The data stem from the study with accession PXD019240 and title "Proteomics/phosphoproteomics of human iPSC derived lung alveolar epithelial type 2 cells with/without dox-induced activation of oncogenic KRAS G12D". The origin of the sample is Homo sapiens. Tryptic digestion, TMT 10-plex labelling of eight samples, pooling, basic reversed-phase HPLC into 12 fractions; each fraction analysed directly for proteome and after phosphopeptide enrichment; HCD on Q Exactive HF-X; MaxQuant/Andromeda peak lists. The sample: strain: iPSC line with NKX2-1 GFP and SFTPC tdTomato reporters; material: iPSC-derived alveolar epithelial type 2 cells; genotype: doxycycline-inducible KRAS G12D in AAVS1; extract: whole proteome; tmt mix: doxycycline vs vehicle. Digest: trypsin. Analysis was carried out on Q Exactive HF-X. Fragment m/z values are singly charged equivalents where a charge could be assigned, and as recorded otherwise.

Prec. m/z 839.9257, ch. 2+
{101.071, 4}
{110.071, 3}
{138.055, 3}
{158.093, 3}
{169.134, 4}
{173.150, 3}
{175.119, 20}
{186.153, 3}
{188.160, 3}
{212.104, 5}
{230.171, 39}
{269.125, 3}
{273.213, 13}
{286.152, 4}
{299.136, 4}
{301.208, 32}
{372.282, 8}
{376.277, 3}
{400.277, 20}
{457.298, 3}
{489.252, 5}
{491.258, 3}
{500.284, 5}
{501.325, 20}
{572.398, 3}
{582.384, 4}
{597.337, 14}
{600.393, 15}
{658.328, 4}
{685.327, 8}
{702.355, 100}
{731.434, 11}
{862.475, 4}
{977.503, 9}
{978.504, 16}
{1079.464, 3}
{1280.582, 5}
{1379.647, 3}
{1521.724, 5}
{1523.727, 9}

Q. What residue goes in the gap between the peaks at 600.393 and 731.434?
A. The residue matching the gap of 131.041 is methionine (M), residue mass 131.040.

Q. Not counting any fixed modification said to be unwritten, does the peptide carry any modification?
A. Yes. Mods: a TMT 6/10/11-plex tag on the N-terminus.

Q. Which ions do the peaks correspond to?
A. [(101.07, "imm. Q"), (158.09, "y1-NH3"), (175.12, "y1"), (212.10, "int. PN"), (230.17, "whole tag"), (273.21, "a1"), (286.15, "y2-NH3"), (299.14, "int. PNS"), (301.21, "b1"), (372.28, "a2"), (400.28, "b2"), (491.26, "y4"), (501.33, "b3"), (572.40, "a4"), (582.38, "b4-H2O"), (600.39, "b4"), (685.33, "y6-NH3"), (702.36, "y6"), (731.43, "b5"), (862.48, "b6"), (977.50, "b7"), (1079.46, "y9")]

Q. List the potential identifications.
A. [TMT6plex]-AVTVMMDPNSTQR
Estimated confidence: 0.99
Alternative assignments: -

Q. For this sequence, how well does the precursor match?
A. A theoretical m/z of 839.9263 puts the error at -0.8 ppm.

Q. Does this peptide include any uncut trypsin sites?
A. There are none.

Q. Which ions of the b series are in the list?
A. b1, b2, b3, b4, b5, b6 and b7.